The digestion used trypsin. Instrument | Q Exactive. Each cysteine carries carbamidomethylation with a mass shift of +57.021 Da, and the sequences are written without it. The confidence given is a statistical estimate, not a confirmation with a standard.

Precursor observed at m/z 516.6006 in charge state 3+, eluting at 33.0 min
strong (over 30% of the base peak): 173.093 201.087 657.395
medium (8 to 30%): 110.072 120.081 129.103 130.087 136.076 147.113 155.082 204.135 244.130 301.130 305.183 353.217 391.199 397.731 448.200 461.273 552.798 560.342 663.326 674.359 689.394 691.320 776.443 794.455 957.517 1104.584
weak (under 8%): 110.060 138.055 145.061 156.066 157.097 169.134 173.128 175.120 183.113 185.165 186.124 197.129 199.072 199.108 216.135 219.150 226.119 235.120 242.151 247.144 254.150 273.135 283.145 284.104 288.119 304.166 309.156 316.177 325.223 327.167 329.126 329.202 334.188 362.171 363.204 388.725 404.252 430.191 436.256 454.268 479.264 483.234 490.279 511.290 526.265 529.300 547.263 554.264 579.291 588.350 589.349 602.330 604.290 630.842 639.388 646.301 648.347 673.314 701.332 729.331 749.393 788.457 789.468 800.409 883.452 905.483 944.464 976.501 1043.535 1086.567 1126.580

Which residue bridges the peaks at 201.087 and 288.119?
The gap equals 87.032 and corresponds to serine (S), which has a residue mass of 87.032.

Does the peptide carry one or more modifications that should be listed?
Negative.

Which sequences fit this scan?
{"AESGVFYHPVGVTGK": "99%"}

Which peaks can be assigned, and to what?
y1 147.11
y2 204.14
y3 305.18
y4 404.25
y5 461.27
y6 560.34
y7 657.40
y7++ 329.20
y8 794.46
y8++ 397.73
y9 957.52
y9++ 479.26
y10 1104.58
y10++ 552.80
y11++ 602.33
y12++ 630.84
y13++ 674.36
b2 201.09
b3 288.12
y1-H2O 129.10
y1-NH3 130.09
y2-H2O 186.12
y7-H2O 639.39
y8-H2O 776.44
y8-H2O++ 388.73
y10-H2O 1086.57
a2 173.09
internal SG 145.06
internal GV 157.10
internal PV-CO 169.13
internal PV 197.13
internal VF-CO 219.15
internal SGV-H2O 226.12
internal HP 235.12
internal SGV 244.13
internal VF 247.14
internal PVG 254.15
internal YH-CO 273.14
internal YH 301.13
internal GVF 304.17
internal HPV 334.19
internal PVGV 353.22
internal SGVF 391.20
internal FYH 448.20
internal PVGVT 454.27
internal PVGVTG 511.29
imm(H) 110.07
imm(F) 120.08
imm(Y) 136.08